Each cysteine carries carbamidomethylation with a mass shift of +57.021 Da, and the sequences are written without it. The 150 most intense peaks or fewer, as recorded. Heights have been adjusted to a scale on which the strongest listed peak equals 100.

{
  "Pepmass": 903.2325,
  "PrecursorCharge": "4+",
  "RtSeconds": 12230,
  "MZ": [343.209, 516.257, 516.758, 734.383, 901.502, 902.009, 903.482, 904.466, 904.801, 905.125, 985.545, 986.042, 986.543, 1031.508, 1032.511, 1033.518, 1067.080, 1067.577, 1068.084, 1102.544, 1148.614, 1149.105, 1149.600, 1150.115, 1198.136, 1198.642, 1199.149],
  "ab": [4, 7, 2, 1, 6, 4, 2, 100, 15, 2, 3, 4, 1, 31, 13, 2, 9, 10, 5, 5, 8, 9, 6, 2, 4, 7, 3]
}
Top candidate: LGAVVKEISLPNMQHAIPAYYVIAPAEASSNLSR (strong)
Elemental formula: C162H261N43O48S; Theoretical neutral mass: 3608.9025 Da; Precursor error: -0.4 ppm; Intensity explained: 48%; Observed mass: 3608.901 Da; Order taken from the database: L1-S9, L10-I17, P18-A19, P25-E27, A28-R34
Peaks accounted for:
516.26  y(10)^2
516.76  y(10)^2 isotope
734.38  y(7)
901.50  b(17)^2
902.01  b(17)^2 isotope
905.13  y(25)^3
985.55  b(19)^2
986.04  b(19)^2 isotope
986.54  b(19)^2 2nd isotope
1031.51  y(10)
1032.51  y(10) isotope
1033.52  y(10) 2nd isotope
1067.08  b(20)^2
1067.58  b(20)^2 isotope
1068.08  b(20)^2 2nd isotope
1102.54  y(11)
1148.61  b(21)^2
1198.14  b(22)^2
1198.64  b(22)^2 isotope
1199.15  b(22)^2 2nd isotope

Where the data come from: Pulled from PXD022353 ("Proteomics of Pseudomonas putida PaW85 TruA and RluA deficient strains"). Source organism: Pseudomonas putida KT2440. Experimental condition: strain: PaW85 (KT2440 isogenic); material: whole cells; genotype: truA deletion; medium: M9 glucose + casamino acids; time: mid-log phase. The peptides result from digestion with trypsin. Which instrument? LTQ Orbitrap XL.